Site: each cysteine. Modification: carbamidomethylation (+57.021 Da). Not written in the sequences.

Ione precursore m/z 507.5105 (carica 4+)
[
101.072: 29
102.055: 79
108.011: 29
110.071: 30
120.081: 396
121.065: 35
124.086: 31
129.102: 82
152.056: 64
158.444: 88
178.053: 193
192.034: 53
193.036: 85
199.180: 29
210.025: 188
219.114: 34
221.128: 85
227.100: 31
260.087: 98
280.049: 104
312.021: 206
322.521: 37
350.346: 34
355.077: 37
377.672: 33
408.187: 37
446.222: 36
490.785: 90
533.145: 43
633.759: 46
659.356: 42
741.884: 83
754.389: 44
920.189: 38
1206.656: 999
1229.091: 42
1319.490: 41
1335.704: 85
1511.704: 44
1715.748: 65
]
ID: SGDLTAFEPELLKEHNAR, probable
Modifications: none
Elemental formula: C88H139N25O30
Calculated mass: 2026.0120 Da
Precursor error: +0.5 ppm
Backbone bonds with an ion: 6 of 17
Protein's organism: Escherichia coli
Precursor neutral mass: 2026.013 Da
Fragment ions: 102.06 Imm-E; 110.07 Imm-H; 120.08 Imm-F; 219.11 int AF; 227.10 int EP; 260.09 b3; 490.79 y8^2+; 659.36 y11-H2O^2+; 741.88 y12^2+; 754.39 y6; 1206.66 y10; 1335.70 y11

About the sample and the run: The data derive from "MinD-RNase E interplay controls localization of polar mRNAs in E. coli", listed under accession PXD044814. Derived from Escherichia coli. Sample conditions: strain: chi1488 (minicell-producing); material: minicells (cell poles); extract: anti-GFP pull-down of MS2-GFP-bound RNA, on-bead tryptic digest. The peptides come from proteins digested with trypsin. The measurements were made on Q Exactive Plus. Fragments with a clear isotope pattern were recalculated as singly charged ions.